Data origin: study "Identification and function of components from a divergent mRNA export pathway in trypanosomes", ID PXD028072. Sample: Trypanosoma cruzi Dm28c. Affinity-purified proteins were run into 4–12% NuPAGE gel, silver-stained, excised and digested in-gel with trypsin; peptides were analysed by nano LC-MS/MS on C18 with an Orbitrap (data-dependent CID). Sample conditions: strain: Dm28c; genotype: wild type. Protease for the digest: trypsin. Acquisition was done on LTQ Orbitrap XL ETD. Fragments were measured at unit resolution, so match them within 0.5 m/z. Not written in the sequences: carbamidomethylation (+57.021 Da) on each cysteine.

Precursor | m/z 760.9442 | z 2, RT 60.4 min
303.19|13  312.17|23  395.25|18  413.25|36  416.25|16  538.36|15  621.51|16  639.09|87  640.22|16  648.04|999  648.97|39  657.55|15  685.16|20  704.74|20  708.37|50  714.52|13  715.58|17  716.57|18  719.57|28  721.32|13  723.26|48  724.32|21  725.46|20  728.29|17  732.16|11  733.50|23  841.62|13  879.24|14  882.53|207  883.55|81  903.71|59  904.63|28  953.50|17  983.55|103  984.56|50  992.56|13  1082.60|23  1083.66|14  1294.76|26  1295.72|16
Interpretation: LLPDVTPQQILAGR
Confidence in the match: 99%
Molecular formula: C68H117N19O20; Calculated mass: 1519.8722 Da; Mass error: +1.1 ppm; From protein: Flagellar radial spoke component (TCDM_07764, V5BDZ5); Residues: 294-307; Measured neutral mass: 1519.874 Da
Fragment ions: 303.19: y3 +AGR, 416.25: y4 +L, 882.53: y8, 983.55: y9 +T, 1082.60: y10 +V, 1294.76: y12 +PD, 648.04: y12^2, 538.36: b5, 992.56: b9, 639.09: y12-H2O^2, 708.37: a7, 883.55: y8 M+1, 984.56: y9 M+1, 1083.66: y10 M+1, 1295.72: y12 M+1